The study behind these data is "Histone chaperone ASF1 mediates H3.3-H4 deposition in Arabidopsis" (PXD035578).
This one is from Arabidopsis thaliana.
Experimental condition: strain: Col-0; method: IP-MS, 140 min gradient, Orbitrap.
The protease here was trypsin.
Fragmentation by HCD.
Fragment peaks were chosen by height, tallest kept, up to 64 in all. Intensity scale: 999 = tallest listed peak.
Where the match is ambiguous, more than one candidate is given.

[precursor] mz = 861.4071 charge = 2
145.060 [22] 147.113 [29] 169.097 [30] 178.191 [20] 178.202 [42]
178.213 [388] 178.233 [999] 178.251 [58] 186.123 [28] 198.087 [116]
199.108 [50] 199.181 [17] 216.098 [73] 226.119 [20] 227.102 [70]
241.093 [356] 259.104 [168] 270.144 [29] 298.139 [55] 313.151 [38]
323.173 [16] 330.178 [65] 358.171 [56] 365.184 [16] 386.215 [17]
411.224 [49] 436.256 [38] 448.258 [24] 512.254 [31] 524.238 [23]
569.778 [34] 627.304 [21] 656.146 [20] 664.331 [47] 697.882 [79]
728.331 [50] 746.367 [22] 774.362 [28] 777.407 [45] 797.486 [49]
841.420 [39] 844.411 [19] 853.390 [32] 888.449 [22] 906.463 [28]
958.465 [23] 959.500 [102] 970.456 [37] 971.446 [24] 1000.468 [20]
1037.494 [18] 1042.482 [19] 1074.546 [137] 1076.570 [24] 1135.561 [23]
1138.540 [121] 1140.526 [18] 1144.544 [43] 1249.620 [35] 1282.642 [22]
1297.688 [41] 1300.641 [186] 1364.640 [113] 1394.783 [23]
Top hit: (+43.01)-TNVPEPAELSEFM(+15.99)AK
ID confidence: fairly high
Mods: carbamylation on the N-terminus and oxidation on M13; Molecular formula: C74H116N18O27S; Error: +1.1 ppm; Intensity explained: 37%; Cleavages seen: 10 of 14; Measured neutral mass: 1720.800 Da
Annotated peaks:
145.060	b1
147.113	y1
241.093	b2-H2O
259.104	b2
298.139	internal EPA
330.178	a3
358.171	b3
365.184	y3
411.224	internal PAEL
448.258	y4-CH4SO
512.254	y4
524.238	internal PEPAE
569.778	y10^2
664.331	y6-CH4SO
728.331	y6
841.420	y7
906.463	y8-CH4SO
970.456	y8
1074.546	y10-CH4SO
1138.540	y10
1300.641	y12-CH4SO
1364.640	y12